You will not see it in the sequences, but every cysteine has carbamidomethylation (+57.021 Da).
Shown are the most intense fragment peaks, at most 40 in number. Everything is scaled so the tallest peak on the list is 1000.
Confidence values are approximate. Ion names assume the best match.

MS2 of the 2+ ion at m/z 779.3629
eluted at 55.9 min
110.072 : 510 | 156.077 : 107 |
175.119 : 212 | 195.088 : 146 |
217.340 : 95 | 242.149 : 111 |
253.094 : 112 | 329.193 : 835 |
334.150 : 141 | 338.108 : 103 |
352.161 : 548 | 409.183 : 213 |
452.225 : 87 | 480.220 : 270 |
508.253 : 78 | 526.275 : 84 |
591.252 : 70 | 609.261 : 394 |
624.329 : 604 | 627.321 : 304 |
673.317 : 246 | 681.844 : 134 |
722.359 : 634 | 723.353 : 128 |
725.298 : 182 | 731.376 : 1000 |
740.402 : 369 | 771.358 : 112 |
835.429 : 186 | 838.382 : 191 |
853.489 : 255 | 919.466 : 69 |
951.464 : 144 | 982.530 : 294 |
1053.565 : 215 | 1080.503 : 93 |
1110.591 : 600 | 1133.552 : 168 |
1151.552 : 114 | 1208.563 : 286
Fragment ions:
175.12,y1
Sequences that fit:
1. GAGAEDEQQQLAANR (prob. 45%)
Observed mass: 1556.711 Da

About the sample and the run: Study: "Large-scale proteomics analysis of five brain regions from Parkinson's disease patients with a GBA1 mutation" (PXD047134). Organism of origin: Homo sapiens. Recorded for this sample: material: brain tissue; clinical group: idiopathic Parkinson's disease. Digestion was done with trypsin. The spectra come from Q Exactive HF, and fragmentation was by HCD.